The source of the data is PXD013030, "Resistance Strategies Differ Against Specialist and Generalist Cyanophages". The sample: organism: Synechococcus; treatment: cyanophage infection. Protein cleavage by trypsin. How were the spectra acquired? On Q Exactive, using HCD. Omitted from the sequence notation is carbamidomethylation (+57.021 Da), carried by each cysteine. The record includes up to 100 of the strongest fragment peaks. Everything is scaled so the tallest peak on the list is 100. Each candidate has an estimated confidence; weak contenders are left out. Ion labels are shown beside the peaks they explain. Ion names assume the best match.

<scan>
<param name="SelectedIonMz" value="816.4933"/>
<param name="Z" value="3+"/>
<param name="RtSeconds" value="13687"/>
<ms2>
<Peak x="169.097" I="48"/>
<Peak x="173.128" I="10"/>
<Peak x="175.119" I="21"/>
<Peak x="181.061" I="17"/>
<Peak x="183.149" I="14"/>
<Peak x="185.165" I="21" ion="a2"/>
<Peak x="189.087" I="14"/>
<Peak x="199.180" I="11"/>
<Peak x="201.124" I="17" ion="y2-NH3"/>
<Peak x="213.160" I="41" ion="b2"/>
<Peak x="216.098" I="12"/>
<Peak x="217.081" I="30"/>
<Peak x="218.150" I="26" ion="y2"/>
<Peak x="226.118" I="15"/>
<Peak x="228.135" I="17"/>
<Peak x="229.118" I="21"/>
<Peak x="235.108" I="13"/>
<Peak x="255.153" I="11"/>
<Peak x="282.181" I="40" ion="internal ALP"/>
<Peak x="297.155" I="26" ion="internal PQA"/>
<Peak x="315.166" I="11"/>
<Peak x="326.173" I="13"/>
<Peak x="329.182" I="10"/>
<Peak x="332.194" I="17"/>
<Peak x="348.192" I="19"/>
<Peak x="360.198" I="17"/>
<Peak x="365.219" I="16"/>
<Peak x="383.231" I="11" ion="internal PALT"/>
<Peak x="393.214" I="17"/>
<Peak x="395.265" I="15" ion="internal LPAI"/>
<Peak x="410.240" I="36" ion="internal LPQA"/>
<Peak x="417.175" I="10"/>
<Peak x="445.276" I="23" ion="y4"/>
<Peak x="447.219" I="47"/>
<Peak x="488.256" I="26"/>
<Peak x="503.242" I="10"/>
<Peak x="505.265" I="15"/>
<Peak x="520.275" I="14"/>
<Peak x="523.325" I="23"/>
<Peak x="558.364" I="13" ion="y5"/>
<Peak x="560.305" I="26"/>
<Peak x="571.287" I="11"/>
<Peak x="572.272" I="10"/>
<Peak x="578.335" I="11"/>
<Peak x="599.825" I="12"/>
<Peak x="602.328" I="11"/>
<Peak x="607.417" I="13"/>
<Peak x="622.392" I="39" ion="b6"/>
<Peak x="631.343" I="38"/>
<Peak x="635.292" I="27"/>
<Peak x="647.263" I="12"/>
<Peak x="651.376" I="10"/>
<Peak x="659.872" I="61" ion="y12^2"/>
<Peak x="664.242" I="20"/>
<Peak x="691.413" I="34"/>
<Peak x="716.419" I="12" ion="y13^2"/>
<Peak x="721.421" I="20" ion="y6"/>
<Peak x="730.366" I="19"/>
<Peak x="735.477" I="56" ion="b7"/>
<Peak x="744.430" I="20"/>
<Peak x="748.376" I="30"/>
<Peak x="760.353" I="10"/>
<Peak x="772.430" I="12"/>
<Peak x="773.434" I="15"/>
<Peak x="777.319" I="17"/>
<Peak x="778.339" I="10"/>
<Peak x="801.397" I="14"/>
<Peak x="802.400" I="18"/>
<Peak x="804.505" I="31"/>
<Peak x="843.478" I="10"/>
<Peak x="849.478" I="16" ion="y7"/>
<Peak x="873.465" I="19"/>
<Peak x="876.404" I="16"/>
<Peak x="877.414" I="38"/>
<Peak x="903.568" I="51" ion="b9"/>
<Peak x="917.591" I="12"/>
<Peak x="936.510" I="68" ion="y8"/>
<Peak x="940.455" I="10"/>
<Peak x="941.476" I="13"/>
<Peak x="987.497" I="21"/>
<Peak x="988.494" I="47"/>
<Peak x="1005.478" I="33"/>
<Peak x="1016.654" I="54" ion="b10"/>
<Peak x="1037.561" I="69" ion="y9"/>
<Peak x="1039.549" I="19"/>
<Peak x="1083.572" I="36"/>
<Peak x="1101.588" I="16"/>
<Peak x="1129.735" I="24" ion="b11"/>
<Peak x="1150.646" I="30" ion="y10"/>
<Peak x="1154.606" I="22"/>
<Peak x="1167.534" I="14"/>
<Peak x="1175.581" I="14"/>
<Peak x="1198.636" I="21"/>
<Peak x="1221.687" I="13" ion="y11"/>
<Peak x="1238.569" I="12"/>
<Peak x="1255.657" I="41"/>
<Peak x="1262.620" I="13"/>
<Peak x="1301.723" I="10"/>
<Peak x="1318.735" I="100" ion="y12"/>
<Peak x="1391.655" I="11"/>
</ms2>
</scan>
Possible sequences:
1) IVLPQALPAILPALTSQYLNLAK (0.98)
Mods: none | Error: +0.7 ppm | Intensity explained: 39% | Backbone bonds with an ion: 15 of 22 | Measured neutral mass: 2446.458 Da